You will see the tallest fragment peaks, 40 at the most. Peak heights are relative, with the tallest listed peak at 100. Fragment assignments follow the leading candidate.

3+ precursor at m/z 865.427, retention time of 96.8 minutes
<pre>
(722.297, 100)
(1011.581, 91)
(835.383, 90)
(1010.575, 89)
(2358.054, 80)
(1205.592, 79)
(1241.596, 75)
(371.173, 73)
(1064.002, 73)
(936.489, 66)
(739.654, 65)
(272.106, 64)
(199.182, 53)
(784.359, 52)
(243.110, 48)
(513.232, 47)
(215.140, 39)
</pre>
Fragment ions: y6 = 722.297, y7 = 835.383, y11 = 1205.592, b2 = 215.140
Best hit: TLEEVNQLLDSM(ox)GLTVLSEEDSR [60%]

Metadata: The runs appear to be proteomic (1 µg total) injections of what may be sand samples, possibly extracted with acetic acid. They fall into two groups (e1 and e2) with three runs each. The digest was prepared with trypsin. The technique used to fragment the peptides was HCD.